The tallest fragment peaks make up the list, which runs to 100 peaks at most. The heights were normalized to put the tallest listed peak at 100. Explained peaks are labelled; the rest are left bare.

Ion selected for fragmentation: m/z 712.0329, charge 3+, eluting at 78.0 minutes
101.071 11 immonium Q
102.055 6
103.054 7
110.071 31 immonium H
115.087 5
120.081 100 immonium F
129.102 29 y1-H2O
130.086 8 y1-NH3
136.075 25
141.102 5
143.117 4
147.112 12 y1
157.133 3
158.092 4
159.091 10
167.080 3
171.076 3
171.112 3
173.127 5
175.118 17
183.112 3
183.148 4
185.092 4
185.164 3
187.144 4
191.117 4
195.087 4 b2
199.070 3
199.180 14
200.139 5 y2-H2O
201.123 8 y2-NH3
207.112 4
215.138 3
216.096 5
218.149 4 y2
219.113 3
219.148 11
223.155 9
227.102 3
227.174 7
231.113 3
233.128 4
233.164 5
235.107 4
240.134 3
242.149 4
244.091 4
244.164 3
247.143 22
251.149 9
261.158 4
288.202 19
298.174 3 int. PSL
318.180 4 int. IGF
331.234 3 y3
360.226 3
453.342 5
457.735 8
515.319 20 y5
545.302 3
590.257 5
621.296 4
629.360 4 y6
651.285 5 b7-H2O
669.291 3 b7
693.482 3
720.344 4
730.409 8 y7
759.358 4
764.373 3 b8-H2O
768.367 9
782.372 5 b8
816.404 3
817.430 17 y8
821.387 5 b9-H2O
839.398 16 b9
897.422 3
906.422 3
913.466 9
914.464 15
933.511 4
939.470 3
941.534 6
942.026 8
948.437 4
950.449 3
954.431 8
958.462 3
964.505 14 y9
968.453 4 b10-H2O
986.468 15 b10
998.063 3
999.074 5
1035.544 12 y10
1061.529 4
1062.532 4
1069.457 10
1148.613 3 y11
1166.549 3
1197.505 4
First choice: GHSQGTTIGFIAFSTNPSLAK (confident)
PTMs: none
Formula: C95H148N26O30
Calculated monoisotopic mass: 2133.0855 Da
Precursor mass error: -4.0 ppm
Explained intensity: 46%
Cleavages seen: 14 of 20
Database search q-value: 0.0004
Protein match: Gastric triacylglycerol lipase (LIPF, P07098)
Location: 170-190
Protein's organism: Homo sapiens
Peptide ends: one end was not made by the enzyme
Order not fixed by the main ion series: G1-H2, S3-T7, P17-S18

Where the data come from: The study's record names Mycobacterium tuberculosis and Homo sapiens. Experimental condition: extract: FASP tryptic digest. The protein sample was treated with trypsin for digestion. Instrument and fragmentation method: Q Exactive, HCD.